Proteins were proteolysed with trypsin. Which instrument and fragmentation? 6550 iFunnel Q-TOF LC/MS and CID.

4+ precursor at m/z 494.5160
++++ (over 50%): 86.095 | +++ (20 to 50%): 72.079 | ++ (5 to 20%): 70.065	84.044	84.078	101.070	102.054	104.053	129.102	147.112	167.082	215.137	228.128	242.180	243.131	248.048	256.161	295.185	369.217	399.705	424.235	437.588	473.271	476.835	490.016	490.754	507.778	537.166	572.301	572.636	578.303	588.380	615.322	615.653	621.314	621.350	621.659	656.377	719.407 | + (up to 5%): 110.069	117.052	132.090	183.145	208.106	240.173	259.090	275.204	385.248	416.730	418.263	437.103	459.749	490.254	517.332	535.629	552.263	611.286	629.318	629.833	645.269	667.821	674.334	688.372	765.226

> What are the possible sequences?
LEEEKESVLAQMAELKK
Chance of being right: 0.99

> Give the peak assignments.
- y(1), 147.112
- y(2), 275.204
- y(4), 517.332
- y(5), 588.380
- y(6), 719.407
- y(7)^2, 424.235
- y(8)^2, 459.749
- y(15)^3, 578.303
- y(16)^3, 621.314
- b(2), 243.131
- b(5), 629.318
- y(1)-H2O, 129.102
- y(9)-NH3^2, 507.778
- b(5)-H2O, 611.286
- a(2), 215.137
- parent-H2O^4, 490.016
- parent-NH3^4, 490.254
- internal EE, 259.090
- V immonium, 72.079
- E-H2O immonium, 84.044
- L/I immonium, 86.095
- Q immonium, 101.070
- E immonium, 102.054
- M immonium, 104.053

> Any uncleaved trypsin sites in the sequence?
Yes: after K5 and K16 (2 in all).

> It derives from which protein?
Putative prefoldin subunit 4 (L484_024566, W9RI55, Morus notabilis), residues 126 to 142.